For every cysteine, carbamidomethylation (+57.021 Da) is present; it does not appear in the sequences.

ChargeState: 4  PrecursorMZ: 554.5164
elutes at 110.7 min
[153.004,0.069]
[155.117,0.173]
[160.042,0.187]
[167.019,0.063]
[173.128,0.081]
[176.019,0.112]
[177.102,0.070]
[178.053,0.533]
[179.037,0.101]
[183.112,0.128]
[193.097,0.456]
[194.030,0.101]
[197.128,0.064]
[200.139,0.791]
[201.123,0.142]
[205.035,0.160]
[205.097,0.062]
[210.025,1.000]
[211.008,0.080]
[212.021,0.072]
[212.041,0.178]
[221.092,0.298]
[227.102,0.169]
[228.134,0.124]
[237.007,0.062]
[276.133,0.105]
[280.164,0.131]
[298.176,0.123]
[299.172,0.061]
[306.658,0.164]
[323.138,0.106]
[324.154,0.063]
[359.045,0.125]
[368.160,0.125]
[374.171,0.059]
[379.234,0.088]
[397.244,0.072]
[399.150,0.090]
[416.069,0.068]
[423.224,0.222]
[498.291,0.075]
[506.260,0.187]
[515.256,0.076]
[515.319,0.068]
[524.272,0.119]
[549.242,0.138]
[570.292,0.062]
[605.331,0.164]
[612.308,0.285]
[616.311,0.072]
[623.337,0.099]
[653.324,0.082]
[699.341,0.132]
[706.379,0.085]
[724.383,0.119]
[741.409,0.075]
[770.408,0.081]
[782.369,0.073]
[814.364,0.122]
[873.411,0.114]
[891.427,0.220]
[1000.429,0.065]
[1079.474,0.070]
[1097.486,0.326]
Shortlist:
#1 NIAGFMQDKLPGEDSPSGHSK [fairly confident]
Calculated monoisotopic mass: 2214.0375 Da | Backbone bonds with an ion: 8 of 20 | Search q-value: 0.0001 | Measured neutral mass: 2214.036 Da | Residues whose order the peaks leave open: N1-I2, G4-L10, G12-E13, S17-K21
Ions assigned:
| m/z | ion |
|---|---|
| 515.256 | y_5 |
| 612.308 | y_6 +P |
| 306.658 | y_6++ |
| 699.341 | y_7 +S |
| 814.364 | y_8 +D |
| 1000.429 | y_10 +GE |
| 1097.486 | y_11 +P |
| 549.242 | y_11++ |
| 228.134 | b_2 +NI |
| 299.172 | b_3 +A |
| 177.102 | y_3-H2O++ |
| 1079.474 | y_11-H2O |
| 782.369 | y_15-H2O++ |
| 200.139 | a_2 |
| 276.133 | AGF internal |
| 399.150 | PGED internal |

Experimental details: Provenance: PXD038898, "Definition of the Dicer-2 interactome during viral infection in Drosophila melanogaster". The sample is from Drosophila melanogaster. Sample details: material: whole adult flies; extract: anti-GFP immunoprecipitate. Enzyme used for proteolysis: trypsin. Mass spectrometer used: Q Exactive.